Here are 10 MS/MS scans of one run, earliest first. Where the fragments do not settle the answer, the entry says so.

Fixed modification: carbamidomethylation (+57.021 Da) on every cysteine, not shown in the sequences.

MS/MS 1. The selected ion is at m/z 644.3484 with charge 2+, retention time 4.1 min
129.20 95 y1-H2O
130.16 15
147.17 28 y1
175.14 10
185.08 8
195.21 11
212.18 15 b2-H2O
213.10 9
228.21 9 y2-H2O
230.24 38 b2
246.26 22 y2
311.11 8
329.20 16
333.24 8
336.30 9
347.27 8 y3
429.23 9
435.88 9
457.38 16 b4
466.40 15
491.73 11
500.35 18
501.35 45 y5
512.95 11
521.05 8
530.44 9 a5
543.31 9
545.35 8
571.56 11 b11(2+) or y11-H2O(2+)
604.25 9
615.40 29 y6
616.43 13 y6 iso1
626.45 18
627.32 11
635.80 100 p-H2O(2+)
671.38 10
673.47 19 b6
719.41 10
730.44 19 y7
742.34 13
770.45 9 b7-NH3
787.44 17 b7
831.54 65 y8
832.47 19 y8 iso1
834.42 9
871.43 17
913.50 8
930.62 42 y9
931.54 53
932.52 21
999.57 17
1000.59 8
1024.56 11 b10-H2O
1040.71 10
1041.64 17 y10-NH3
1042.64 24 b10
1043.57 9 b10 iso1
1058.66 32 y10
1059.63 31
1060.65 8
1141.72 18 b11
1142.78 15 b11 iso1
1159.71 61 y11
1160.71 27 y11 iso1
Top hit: KTQVTN[Deamidated]NPGTVK
Probability: 85%
Not ruled out: KTQVTNN[Deamidated]PGTVK, 15%
The peaks do not settle the modification site.
Precursor mass error: -0.6 ppm | Matched intensity: 66% | Bonds covered: 10 of 11

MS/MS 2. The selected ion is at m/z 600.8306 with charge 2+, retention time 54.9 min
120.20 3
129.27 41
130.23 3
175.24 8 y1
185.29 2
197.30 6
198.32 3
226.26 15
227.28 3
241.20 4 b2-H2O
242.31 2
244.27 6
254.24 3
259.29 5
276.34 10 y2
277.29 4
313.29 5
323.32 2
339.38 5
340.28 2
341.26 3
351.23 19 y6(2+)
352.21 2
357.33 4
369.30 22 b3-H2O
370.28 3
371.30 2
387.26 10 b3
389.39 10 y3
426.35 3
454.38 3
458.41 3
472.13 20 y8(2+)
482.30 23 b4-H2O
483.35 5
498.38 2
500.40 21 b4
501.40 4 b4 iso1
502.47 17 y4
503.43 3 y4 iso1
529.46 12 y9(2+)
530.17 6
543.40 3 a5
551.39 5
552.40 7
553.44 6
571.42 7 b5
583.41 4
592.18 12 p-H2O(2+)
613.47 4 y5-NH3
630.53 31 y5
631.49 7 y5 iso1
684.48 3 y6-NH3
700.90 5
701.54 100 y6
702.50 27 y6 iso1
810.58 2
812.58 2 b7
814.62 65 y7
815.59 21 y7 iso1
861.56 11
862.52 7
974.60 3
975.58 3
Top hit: [Formyl]-DDKLAQLITR
Probability: 80%
Not ruled out: none found

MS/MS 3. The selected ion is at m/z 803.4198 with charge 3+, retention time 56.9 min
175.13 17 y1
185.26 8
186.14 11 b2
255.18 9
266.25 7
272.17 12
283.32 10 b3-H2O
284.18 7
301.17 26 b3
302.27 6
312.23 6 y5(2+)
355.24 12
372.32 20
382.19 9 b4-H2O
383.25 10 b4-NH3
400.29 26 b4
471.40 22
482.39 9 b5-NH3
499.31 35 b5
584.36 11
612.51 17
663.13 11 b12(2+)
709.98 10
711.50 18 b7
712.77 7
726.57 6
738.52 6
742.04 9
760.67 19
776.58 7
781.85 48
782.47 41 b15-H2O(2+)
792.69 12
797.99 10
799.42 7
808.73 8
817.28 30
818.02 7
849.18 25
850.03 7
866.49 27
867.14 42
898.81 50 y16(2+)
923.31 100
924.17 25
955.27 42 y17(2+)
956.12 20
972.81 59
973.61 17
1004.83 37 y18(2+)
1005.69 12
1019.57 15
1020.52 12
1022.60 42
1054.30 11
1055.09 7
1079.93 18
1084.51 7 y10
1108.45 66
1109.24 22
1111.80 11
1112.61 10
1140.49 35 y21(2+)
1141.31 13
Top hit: KGDVVIVLTGWRP[Oxidation]GSGFTN[Deamidated]TMR
Probability: 70%
Not ruled out: KGDVVIVLTGWRPGSGFTN[Deamidated]TM[Oxidation]R, 20%
The peaks do not settle the modification site.

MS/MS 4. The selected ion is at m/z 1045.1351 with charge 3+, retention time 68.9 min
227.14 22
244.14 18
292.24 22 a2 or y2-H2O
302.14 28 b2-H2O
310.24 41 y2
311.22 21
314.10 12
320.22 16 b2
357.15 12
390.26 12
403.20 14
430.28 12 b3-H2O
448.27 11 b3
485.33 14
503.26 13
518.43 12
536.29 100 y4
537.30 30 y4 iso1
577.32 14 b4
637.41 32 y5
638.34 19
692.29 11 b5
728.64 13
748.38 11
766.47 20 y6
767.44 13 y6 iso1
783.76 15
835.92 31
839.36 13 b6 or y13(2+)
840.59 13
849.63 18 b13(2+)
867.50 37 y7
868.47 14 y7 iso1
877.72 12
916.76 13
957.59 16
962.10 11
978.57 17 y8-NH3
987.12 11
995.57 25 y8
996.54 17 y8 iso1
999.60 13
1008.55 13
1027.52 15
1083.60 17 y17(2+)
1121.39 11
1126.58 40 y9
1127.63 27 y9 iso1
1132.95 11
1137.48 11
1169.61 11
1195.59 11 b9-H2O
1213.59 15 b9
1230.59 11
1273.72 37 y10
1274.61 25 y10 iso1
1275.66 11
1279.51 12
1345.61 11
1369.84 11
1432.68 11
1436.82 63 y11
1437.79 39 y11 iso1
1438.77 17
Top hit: [Formyl]-KYQEDFENMKDQIYFMQTETPEYK
Probability: 75%
Not ruled out: K[Formyl]YQEDFENMKDQIYFMQTETPEYK, 15%
The peaks do not settle the modification site.

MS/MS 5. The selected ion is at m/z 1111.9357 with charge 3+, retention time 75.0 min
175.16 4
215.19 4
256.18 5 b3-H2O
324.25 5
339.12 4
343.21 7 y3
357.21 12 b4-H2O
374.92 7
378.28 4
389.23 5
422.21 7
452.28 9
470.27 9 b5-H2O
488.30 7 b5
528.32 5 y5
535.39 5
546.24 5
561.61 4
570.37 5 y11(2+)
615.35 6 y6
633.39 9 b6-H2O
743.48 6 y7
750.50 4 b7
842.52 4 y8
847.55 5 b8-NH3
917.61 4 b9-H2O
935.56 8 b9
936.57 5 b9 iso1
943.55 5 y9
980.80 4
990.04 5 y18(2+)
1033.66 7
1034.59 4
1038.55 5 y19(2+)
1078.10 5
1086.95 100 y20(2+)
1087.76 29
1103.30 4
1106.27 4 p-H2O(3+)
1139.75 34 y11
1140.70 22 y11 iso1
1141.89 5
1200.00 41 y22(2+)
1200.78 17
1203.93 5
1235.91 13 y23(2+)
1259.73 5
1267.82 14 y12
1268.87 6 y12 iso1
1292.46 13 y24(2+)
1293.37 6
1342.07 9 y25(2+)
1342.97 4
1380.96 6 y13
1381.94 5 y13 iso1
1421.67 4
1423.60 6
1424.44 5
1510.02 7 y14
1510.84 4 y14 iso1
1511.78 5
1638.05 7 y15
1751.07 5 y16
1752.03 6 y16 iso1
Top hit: SSVTLYVNAPEPPQ[Deamidated]VLQELQPVTVQSGKPAR
Probability: 60%
Not ruled out: SSVTLYVNAPEPPQVLQ[Deamidated]ELQPVTVQSGKPAR, 15%; SSVTLYVNAPEPPQVLQELQ[Deamidated]PVTVQSGKPAR, 15%
The peaks do not settle the modification site.

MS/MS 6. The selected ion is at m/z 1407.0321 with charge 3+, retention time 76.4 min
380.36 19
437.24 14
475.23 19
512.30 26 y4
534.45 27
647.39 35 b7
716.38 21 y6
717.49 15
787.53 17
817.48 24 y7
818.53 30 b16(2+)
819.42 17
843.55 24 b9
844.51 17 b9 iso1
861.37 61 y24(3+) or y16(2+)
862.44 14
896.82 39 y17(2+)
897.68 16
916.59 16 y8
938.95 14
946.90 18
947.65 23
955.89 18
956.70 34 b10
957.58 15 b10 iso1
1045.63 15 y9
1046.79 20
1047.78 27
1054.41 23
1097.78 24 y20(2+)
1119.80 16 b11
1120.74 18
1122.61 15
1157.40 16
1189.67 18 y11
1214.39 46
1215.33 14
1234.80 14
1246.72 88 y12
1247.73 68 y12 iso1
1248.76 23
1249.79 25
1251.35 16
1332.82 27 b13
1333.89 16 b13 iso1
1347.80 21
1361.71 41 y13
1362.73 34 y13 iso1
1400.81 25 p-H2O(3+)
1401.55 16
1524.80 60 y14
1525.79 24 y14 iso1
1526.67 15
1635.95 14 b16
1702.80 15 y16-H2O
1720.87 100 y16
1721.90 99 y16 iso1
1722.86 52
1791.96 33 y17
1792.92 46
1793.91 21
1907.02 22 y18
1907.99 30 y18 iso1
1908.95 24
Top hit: IPGPPGKPVIYNVTSDGMSLTWDAPVYDGGSEVTGFHVEK via the M+2 peak
Probability: 98%
Not ruled out: none found
Matched intensity: 62% | Bonds covered: 19 of 39

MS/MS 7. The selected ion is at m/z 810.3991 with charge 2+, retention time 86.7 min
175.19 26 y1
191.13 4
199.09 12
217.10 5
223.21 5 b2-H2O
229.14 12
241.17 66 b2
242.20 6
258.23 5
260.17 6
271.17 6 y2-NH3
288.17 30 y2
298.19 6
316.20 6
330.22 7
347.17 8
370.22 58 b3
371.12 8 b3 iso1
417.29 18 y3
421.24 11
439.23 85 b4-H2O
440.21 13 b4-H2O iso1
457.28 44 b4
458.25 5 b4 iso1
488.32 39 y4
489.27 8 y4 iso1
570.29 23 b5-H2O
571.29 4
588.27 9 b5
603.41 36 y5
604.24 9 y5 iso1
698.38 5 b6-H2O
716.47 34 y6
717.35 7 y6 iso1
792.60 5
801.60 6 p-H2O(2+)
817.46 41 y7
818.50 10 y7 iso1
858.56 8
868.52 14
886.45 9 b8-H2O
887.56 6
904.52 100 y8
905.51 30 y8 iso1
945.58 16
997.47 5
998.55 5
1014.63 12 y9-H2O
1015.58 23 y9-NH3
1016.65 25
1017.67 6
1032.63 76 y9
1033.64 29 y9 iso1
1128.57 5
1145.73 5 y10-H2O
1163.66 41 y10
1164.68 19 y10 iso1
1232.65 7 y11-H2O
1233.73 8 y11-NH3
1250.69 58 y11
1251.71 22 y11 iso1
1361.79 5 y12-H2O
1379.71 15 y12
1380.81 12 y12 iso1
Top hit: [Formyl]-IVESMQSTLDAEIR
Probability: 85%
Not ruled out: none found
Precursor mass error: -2.2 ppm | Matched intensity: 85% | Bonds covered: 12 of 13

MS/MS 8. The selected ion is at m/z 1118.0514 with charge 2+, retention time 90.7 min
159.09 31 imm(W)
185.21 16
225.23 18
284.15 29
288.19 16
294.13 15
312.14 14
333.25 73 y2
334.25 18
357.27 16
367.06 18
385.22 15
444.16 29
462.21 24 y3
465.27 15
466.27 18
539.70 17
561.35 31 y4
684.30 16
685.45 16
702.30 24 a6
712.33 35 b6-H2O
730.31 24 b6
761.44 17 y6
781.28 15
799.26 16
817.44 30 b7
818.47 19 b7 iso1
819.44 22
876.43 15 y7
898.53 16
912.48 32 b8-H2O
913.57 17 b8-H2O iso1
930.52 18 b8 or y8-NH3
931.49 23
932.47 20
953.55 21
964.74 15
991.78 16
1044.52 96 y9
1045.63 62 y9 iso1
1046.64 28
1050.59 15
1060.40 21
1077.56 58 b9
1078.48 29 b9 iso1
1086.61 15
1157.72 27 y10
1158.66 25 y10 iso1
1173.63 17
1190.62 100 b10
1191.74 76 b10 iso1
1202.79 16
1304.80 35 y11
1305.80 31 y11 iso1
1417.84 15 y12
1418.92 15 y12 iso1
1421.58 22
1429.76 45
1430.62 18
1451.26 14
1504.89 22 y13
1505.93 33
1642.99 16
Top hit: DGFWSHSIFLPADTVVEWK via the M+1 peak
Probability: 99%
Not ruled out: none found
Matched intensity: 58% | Bonds covered: 10 of 18

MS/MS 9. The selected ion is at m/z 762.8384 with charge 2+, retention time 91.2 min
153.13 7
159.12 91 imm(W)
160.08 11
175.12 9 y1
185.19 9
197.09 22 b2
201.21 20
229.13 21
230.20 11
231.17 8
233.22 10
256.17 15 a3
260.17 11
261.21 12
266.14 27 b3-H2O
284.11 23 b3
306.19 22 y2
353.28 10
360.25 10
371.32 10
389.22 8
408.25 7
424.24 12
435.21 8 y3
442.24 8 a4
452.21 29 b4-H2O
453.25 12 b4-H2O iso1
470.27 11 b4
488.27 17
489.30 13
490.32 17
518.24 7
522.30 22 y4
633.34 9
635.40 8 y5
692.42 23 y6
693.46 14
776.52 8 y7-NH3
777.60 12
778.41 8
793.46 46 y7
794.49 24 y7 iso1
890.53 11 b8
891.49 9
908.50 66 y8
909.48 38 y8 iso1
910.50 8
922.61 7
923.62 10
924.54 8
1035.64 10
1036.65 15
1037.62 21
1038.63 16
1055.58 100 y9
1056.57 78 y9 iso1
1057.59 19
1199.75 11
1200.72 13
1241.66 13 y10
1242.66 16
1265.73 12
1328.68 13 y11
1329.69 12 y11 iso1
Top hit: [Formyl]-APSWFDTGLSEMR
Probability: 85%
Not ruled out: none found
Precursor mass error: -6.1 ppm | Matched intensity: 62% | Bonds covered: 11 of 12

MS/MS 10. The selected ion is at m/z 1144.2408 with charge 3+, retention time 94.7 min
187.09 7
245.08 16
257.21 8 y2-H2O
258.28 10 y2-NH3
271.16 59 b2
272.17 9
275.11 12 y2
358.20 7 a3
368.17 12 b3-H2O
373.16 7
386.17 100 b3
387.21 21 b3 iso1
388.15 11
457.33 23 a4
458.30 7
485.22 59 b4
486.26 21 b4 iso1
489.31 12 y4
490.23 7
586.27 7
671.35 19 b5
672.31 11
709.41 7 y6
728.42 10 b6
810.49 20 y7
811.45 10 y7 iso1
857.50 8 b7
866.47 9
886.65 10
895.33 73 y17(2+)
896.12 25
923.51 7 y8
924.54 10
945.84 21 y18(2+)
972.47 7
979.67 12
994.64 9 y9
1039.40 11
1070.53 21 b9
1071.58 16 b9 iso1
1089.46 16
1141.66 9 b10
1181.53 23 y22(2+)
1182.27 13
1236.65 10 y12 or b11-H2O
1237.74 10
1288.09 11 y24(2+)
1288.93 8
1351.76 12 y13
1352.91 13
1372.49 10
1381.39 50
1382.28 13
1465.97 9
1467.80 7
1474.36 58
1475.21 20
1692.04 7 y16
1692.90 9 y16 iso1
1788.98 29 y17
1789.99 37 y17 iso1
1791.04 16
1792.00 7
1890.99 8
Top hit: [Formyl]-IEDVWGENVALTWTPPKDDGNAAITGYTIQK
Probability: 90%
Not ruled out: none found
Precursor mass error: +8.1 ppm | Matched intensity: 63% | Bonds covered: 18 of 30

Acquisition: Material from Homo sapiens was analysed. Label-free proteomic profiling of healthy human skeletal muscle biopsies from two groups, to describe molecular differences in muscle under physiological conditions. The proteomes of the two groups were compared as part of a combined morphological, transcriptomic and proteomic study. Sample conditions: material: skeletal muscle biopsy; clinical group: healthy (no neuromuscular disorder); extract: whole tissue protein lysate, tryptic digest. Peptides were generated by digestion with trypsin. The peptide ions were fragmented by HCD; the mass spectrometer was Orbitrap Fusion Lumos. Fragment m/z values are accurate only to about 0.5.